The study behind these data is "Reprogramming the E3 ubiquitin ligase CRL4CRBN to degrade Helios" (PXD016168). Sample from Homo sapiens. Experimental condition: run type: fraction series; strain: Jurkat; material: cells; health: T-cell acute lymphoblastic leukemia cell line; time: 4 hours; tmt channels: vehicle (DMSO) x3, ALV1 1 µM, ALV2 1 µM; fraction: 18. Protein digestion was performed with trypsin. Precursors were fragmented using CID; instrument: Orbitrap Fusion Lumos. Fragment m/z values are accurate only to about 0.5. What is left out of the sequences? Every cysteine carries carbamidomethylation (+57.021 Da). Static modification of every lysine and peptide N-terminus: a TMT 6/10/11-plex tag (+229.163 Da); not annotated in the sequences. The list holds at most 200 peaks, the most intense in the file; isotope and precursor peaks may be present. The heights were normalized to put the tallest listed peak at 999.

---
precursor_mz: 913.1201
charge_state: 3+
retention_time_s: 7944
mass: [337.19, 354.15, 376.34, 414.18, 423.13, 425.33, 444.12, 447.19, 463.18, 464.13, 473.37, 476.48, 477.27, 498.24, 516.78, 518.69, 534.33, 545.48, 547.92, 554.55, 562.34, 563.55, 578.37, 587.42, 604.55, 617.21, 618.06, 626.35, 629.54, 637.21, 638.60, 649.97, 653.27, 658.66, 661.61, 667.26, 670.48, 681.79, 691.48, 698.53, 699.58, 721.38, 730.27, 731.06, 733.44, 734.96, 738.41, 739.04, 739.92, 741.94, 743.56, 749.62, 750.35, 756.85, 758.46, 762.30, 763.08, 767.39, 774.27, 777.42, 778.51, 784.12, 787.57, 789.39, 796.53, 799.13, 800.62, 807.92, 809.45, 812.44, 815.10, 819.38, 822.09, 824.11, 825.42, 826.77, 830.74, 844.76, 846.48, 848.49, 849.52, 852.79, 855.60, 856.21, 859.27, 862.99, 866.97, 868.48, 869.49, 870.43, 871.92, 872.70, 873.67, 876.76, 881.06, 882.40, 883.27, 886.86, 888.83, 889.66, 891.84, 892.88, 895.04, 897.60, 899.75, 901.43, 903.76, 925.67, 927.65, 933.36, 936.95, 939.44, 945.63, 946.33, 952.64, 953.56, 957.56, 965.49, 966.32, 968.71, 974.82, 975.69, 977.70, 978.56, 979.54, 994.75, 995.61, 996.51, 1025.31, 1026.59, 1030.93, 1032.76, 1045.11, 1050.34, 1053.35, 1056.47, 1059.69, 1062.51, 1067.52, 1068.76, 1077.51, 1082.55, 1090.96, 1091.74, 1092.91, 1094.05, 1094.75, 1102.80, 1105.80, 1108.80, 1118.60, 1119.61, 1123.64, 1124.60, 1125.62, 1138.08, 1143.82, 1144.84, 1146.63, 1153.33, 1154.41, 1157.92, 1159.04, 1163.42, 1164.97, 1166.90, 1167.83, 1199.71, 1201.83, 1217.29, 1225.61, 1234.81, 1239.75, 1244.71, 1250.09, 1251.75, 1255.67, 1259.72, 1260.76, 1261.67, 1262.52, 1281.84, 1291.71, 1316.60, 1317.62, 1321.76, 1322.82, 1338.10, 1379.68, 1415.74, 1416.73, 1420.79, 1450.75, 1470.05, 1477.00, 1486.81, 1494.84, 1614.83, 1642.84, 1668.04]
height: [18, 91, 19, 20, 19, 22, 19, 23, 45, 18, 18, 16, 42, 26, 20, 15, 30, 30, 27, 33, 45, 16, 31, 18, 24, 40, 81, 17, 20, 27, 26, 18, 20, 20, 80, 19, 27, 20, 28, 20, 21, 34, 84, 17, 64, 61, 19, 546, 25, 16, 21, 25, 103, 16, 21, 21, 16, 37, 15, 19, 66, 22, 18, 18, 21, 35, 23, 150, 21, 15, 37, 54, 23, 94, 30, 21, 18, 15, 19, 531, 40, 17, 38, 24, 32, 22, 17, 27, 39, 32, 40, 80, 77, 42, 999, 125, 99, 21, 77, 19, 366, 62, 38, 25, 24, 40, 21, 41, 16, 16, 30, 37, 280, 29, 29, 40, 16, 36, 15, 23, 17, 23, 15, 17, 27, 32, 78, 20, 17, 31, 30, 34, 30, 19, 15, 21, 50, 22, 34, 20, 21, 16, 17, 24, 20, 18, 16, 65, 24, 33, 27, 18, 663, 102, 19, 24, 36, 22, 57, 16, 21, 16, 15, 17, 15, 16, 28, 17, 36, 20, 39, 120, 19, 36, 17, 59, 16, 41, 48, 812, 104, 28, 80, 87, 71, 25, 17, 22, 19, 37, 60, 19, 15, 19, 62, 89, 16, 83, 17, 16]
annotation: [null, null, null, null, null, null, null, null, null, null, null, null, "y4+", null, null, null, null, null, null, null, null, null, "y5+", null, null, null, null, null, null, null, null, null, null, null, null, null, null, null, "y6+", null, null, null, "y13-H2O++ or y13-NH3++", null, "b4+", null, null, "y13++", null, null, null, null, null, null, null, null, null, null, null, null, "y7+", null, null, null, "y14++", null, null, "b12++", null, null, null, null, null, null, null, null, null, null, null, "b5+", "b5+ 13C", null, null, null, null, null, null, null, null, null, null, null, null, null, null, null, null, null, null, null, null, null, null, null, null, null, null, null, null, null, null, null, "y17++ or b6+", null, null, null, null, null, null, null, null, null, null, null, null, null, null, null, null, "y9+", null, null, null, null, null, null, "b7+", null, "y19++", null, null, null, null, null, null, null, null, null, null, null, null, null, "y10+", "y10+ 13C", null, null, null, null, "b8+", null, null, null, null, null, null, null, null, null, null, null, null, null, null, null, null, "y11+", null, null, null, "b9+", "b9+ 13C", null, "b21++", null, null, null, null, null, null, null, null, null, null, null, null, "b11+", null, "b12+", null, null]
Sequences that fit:
  VFQEDPNSDPQQPTFSLTAHLH | 99%
Formula: C119[13C]4H182N31[15N]O39
Error: +1.4 ppm
Bond coverage: 14 of 21
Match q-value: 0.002
Protein match: Probable cytosolic iron-sulfur protein assembly protein CIAO1 (CIAO1, O76071)
Protein positions: 278-299
Observed mass: 2736.338 Da
Termini: one end was not made by the enzyme
Residues the ladder does not order: V1-Q3, P6-N7, P10-Q11, T14-F15, A19-L21